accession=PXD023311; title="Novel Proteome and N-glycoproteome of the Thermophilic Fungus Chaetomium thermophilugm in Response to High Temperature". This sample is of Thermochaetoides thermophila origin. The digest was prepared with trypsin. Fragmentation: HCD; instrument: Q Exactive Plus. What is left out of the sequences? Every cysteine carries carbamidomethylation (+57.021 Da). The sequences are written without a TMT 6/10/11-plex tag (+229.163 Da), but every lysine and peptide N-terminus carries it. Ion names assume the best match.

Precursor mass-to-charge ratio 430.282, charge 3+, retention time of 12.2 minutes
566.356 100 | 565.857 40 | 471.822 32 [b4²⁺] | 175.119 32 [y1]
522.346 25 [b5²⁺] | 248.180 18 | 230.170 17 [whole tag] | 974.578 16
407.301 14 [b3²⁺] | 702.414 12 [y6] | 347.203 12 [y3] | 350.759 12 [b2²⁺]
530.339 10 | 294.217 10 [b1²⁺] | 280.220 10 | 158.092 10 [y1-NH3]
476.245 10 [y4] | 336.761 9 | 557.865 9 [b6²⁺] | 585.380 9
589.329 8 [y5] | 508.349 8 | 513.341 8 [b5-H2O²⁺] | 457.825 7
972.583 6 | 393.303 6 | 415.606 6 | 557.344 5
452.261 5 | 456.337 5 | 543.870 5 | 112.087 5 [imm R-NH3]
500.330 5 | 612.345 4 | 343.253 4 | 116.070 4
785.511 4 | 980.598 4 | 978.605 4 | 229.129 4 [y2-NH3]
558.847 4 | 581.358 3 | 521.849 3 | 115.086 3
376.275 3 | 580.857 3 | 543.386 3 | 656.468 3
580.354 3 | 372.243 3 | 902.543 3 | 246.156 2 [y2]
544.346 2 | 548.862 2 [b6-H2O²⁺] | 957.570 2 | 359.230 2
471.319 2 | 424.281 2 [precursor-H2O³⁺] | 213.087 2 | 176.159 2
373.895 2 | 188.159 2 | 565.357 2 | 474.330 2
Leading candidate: KLIETAR (0.99)
Mods: only the fixed ones | Elemental formula: C52[13C]8H107N13[15N]2O15 | Monoisotopic mass: 1287.8280 Da | Matched intensity: 39% | Backbone bonds with an ion: 6 of 6 | Source protein: D-xylose 1-dehydrogenase (NADP(+), D-xylono-1,5-lactone-forming) (CTHT_0008410, G0S017) | Species: Chaetomium thermophilum